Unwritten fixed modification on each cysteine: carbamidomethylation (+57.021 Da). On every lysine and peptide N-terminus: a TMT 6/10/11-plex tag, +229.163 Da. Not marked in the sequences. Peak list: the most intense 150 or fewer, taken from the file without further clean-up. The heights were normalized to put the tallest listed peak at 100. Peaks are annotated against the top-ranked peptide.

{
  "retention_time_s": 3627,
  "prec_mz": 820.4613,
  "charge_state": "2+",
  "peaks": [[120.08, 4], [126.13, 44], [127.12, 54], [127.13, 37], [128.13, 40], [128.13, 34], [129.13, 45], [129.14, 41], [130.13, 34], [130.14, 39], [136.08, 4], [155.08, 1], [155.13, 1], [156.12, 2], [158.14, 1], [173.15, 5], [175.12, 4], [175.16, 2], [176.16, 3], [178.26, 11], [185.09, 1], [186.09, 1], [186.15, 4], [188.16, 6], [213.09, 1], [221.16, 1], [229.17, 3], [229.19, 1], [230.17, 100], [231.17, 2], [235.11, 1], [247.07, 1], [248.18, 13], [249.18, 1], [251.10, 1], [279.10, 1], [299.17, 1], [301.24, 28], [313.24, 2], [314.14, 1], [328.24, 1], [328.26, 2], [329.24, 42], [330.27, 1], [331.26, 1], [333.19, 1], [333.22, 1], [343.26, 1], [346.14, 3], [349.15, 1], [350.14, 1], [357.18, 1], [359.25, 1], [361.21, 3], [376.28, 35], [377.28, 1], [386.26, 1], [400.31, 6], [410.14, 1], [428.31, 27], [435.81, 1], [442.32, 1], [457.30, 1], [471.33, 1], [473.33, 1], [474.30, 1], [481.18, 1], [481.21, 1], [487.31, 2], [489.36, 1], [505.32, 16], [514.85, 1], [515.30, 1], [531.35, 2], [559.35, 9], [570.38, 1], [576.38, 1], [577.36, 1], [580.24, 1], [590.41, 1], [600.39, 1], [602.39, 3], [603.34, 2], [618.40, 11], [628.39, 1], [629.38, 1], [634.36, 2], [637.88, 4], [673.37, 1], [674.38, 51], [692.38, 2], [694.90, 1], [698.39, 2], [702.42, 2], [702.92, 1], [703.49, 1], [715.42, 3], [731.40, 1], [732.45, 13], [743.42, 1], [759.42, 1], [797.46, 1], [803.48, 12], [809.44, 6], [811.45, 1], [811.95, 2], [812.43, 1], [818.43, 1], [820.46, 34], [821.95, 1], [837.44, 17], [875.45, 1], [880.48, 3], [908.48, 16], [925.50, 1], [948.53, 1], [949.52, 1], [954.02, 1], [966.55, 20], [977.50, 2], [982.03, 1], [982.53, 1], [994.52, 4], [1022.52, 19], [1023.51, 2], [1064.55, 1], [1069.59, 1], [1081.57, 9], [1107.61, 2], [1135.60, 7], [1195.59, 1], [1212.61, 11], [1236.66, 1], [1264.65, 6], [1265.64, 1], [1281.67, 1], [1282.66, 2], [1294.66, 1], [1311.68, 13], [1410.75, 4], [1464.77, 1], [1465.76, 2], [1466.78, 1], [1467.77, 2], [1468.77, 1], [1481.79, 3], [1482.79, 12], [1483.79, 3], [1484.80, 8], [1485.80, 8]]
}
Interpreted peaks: 376.28 is y1, 505.32 is y2, 618.40 is y3, 732.45 is y4, 803.48 is y5, 966.55 is y6, 1081.57 is y7, 1212.61 is y8, 1311.68 is y9, 329.24 is b1, 428.31 is b2, 559.35 is b3, 674.38 is b4, 837.44 is b5, 908.48 is b6, 1022.52 is b7, 1135.60 is b8, 1264.65 is b9, 359.25 is y1-NH3, 487.31 is y2-H2O, 600.39 is y3-H2O, 715.42 is y4-NH3, 948.53 is y6-H2O, 949.52 is y6-NH3, 1064.55 is y7-NH3, 1195.59 is y8-NH3, 1294.66 is y9-NH3, 301.24 is a1, 400.31 is a2, 531.35 is a3, 809.44 is a5, 880.48 is a6, 994.52 is a7, 1107.61 is a8, 1236.66 is a9, 811.45 is precursor-H2O++, 811.95 is precursor-NH3++, 820.46 is precursor++, 186.09 is int AN, 235.11 is int YA, 247.07 is int MD, 251.10 is int DY-CO, 279.10 is int DY, 299.17 is int ANL, 346.14 is int VMD, 349.15 is int YAN, 350.14 is int DYA, 357.18 is int NLE, 410.14 is int MDY, 481.18 is int MDYA, 136.08 is imm Y, 230.17 is cleaved tag, 126.13 is tag reporter, 127.12 is tag reporter, 127.13 is tag reporter, 128.13 is tag reporter, 128.13 is tag reporter, 129.13 is tag reporter, 129.14 is tag reporter, 130.13 is tag reporter, 130.14 is tag reporter, 231.17 is cleaved tag iso1, 377.28 is y1 iso1, 1265.64 is b9 iso1
Proposed sequence: VVMDYANLEK - confident, 99%
Formula: C68[13C]8H124N14[15N]2O21S
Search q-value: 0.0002
Order not shown by the fragments: none

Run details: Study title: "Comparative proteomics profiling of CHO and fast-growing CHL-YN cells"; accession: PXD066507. Species sampled: Cricetulus griseus. Sample details: tmt channels: CHO-K1-IgG cells, CHL-YN-IgG cells, lung tissue (triplicates); fraction: 12. Cleavage enzyme: trypsin. These are HCD spectra acquired on Orbitrap Fusion Lumos.